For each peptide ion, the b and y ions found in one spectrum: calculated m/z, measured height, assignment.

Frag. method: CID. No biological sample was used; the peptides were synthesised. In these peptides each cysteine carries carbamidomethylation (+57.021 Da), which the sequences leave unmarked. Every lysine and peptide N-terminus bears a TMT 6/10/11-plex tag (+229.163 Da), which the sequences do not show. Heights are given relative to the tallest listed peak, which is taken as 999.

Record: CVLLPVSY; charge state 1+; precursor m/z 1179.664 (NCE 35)
390.201 110 b1
489.269 190 b2
602.353 470 b3
715.437 999 b4
812.490 30 b5
911.559 200 b6
998.591 180 b7

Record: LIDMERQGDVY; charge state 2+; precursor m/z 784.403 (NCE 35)
343.254 90 b1
456.338 60 b2
494.278 60 b6²⁺
558.308 20 b7²⁺
571.365 440 b3
586.818 20 b8²⁺
644.332 999 b9²⁺
693.866 280 b10²⁺
702.406 210 b4
737.358 80 y6
831.448 120 b5
866.400 20 y7
987.549 20 b6
997.441 350 y8
1112.468 80 y9
1225.552 100 y10

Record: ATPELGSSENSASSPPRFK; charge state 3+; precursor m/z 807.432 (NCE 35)
301.207 110 b1
340.226 10 y3²⁺
376.276 40 y1
402.255 170 b2
437.279 100 y5²⁺
480.795 30 y6²⁺
523.344 60 y2
524.311 50 y7²⁺
559.830 30 y8²⁺
603.346 50 y9²⁺
628.350 190 b4
660.367 140 y10²⁺
679.445 10 y3
724.888 20 y11²⁺
741.434 120 b5
768.404 60 y12²⁺
776.498 30 y4
811.920 20 y13²⁺
840.431 220 y14²⁺
873.551 200 y5
885.488 60 b7
896.973 320 y15²⁺
949.476 40 b17²⁺
960.583 70 y6
961.495 90 y16²⁺
972.520 40 b8
1010.021 999 y17²⁺
1023.010 20 b18²⁺
1047.615 100 y7
1060.545 270 y18²⁺
1101.562 100 b9
1118.652 60 y8
1205.684 30 y9
1215.605 20 b10
1302.637 20 b11
1319.727 30 y10
1373.675 10 b12
1460.707 10 b13
1535.802 10 y12
1547.739 20 b14
1679.855 20 y14

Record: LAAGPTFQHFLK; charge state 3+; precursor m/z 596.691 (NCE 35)
343.254 40 b1
376.276 340 y1
387.247 250 y4²⁺
414.291 60 b2
451.276 10 y5²⁺
485.328 70 b3
489.360 889 y2
524.811 30 y6²⁺
542.350 140 b4
576.822 709 b9²⁺
623.861 10 y8²⁺
636.428 999 y3
650.356 549 b10²⁺
652.372 30 y9²⁺
687.890 10 y10²⁺
706.898 190 b11²⁺
723.409 140 y11²⁺
740.450 200 b6
773.487 340 y4
887.519 120 b7
901.546 30 y5
1015.577 420 b8

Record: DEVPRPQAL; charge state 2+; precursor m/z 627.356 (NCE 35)
331.198 10 y3
341.206 10 y6²⁺
345.197 599 b1
413.735 370 b5²⁺
428.250 240 y4
455.261 20 y8²⁺
462.261 110 b6²⁺
474.240 969 b2
526.290 330 b7²⁺
561.809 500 b8²⁺
573.308 999 b3
584.352 140 y5
670.361 50 b4
681.404 649 y6
780.473 759 y7
826.462 230 b5
909.515 579 y8
1051.573 10 b7

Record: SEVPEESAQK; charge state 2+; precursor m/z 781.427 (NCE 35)
317.202 50 b1
376.276 90 y1
446.245 619 b2
460.748 10 y6²⁺
504.334 60 y2
509.274 10 y7²⁺
545.313 440 b3
558.809 10 y8²⁺
575.371 70 y3
623.330 30 y9²⁺
642.366 30 b4
662.403 260 y4
771.409 160 b5
791.446 110 y5
900.451 110 b6
920.489 40 y6
987.483 40 b7
1017.541 999 y7
1058.520 50 b8
1116.610 140 y8
1186.579 70 b9
1245.652 20 y9

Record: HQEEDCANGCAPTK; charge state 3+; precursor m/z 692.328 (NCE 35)
248.147 10 b2²⁺
287.692 70 y3²⁺
323.210 20 y4²⁺
367.229 10 b1
376.276 70 y1
377.190 20 b4²⁺
403.226 20 y5²⁺
434.704 20 b5²⁺
477.323 50 y2
488.758 10 y7²⁺
495.288 10 b2
514.719 30 b6²⁺
524.276 10 y8²⁺
550.237 70 b7²⁺
574.376 999 y3
604.292 40 y9²⁺
607.259 220 b8²⁺
624.330 30 b3
635.770 250 b9²⁺
645.413 310 y4
661.805 150 y10²⁺
715.785 350 b10²⁺
726.326 10 y11²⁺
751.304 949 b11²⁺
753.373 40 b4
799.830 30 b12²⁺
805.444 50 y5
850.354 30 b13²⁺
862.465 70 y6
868.400 50 b5
976.508 30 y7
1028.430 30 b6
1099.468 30 b7
1213.510 20 b8
1501.600 20 b11

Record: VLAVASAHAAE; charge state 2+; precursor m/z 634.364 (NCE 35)
329.239 20 b1
427.194 50 y4
442.323 20 b2
489.800 729 b8²⁺
498.231 20 y5
513.360 40 b3
525.319 999 b9²⁺
560.837 589 b10²⁺
585.263 80 y6
612.428 240 b4
656.300 20 y7
683.465 50 b5
755.368 20 y8
770.497 60 b6
826.405 20 y9
841.534 150 b7
939.489 20 y10
978.593 20 b8

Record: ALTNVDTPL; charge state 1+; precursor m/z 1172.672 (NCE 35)
414.291 40 b2
515.339 60 b3
629.382 140 b4
728.450 210 b5
843.477 999 b6
944.525 819 b7
1041.578 50 b8

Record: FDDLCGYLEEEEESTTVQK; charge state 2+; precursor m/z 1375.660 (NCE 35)
492.266 350 b2
504.334 270 y2
603.403 180 y3
607.292 999 b3
704.450 170 y4
720.377 210 b4
805.498 180 y5
880.407 260 b5
892.530 380 y6
937.429 270 b6
1021.573 270 y7
1072.517 310 y16²⁺
1100.492 719 b7
1150.615 360 y8
1213.576 480 b8
1279.658 360 y9
1342.619 649 b9
1408.700 330 y10
1471.661 320 b10
1537.743 390 y11
1600.704 290 b11
1650.827 410 y12
1729.746 250 b12
1813.891 140 y13
1858.789 240 b13
1870.912 260 y14
1945.821 80 b14

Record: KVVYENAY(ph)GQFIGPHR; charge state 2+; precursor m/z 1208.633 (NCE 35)
409.231 60 y3
466.252 370 y4
579.336 140 y5
587.428 999 b1
686.497 649 b2
726.405 220 y6
781.905 10 b9²⁺
785.565 689 b3
816.354 10 y13²⁺
845.934 60 b10²⁺
854.463 80 y7
865.888 10 y14²⁺
911.485 310 y8
915.422 20 y15²⁺
919.468 70 b11²⁺
948.628 569 b4
976.010 50 b12²⁺
1004.521 50 b13²⁺
1053.047 70 b14²⁺
1077.671 859 b5
1121.577 350 b15²⁺
1154.514 290 y9
1191.714 430 b6
1225.551 190 y10
1262.751 230 b7
1339.594 450 y11
1468.637 80 y12
1505.781 150 b8
1562.802 110 b9
1631.700 490 y13
1690.861 160 b10
1730.769 380 y14
1829.837 280 y15
1837.929 110 b11
1951.013 320 b12